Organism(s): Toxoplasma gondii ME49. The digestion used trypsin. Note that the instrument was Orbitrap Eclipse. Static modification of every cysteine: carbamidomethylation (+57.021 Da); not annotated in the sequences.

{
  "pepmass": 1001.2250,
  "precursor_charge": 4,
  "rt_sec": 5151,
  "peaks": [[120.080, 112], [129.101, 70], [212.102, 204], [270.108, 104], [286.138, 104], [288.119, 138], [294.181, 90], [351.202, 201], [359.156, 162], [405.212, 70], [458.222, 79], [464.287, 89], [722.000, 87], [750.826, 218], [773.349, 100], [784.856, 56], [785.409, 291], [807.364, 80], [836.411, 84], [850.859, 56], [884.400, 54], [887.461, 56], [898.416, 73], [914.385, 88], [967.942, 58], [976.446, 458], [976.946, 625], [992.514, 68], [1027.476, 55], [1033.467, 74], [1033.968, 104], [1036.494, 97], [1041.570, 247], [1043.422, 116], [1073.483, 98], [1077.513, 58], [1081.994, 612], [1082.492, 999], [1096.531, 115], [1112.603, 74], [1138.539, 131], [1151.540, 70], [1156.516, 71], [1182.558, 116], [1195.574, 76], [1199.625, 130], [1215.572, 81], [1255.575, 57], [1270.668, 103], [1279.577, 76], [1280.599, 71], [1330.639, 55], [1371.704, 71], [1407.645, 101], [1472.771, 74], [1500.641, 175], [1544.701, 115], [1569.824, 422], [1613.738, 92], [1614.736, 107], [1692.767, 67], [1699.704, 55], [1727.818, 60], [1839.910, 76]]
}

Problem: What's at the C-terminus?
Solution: Lysine (K).

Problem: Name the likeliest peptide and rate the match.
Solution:
* ASEAVEEGPRSEEELLLPNPYFHQQDAEENEIGFK | very strong

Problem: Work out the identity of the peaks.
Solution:
1082.492  y18 2+ iso1
976.946  y16 2+ iso1
1081.994  y18 2+
976.446  y16 2+
750.826  b14 2+
351.202  y3
1500.641  b14
359.156  b4
288.119  b3
1138.539  y19 2+
1544.701  y13
120.080  imm. F
1614.736  b15 iso1
1033.968  y17 2+ iso1
270.108  b3-H2O
1407.645  y12
1073.483  y18-NH3 2+
1036.494  y9
1613.738  b15
294.181  y2
464.287  y4
836.411  y7
807.364  b15 2+
458.222  b5
1279.577  y11
1839.910  b17
1033.467  y17 2+
129.101  y1-H2O
967.942  y16-NH3 2+
Apparently also in the isolation window: EVGFPTTASAPHSILEAFK, charge 2, m/z 1001.52; its peaks: b3 286.138, y9 1041.570, y10 1112.603, b12 1195.574, y14 1472.771, y15 1569.824